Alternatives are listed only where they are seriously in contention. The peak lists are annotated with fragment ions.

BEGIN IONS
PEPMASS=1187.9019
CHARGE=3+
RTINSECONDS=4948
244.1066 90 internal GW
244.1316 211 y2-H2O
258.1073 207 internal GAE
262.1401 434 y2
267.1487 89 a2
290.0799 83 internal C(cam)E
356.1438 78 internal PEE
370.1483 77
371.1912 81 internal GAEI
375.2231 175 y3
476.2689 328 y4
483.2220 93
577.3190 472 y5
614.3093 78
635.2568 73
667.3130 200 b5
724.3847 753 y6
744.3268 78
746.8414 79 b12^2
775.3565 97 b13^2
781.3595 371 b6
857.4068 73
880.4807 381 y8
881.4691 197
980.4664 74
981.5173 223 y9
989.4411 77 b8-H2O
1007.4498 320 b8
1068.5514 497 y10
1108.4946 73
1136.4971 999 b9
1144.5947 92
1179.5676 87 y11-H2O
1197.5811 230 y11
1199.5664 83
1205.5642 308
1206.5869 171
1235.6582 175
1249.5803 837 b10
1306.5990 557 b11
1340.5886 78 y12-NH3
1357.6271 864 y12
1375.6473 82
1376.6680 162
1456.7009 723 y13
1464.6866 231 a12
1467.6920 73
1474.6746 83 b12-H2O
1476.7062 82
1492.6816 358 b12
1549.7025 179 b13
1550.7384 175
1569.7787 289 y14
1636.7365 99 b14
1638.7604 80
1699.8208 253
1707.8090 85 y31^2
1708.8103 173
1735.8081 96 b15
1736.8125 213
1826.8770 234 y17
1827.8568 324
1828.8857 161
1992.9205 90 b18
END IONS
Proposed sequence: FFSERNPEEIGWGSVGAEIVC(cam)ESTGVFTTIDK (very high)
Share of listed intensity explained: 77% | Bonds covered: 23 of 31 | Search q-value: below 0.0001 | Protein match: Glyceraldehyde-3-phosphate dehydrogenase (GapC2, Q9M7R3) | Residues: 75-106 | Order taken from the database: F2-R5, P7-E8, G16-E18, G25-V26, D31-K32

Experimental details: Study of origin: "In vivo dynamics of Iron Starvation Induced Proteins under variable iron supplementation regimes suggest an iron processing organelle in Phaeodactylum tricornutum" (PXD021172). Taxon: Phaeodactylum tricornutum. The sample: material: cells. The digest was prepared with trypsin. Recorded on Q Exactive Plus.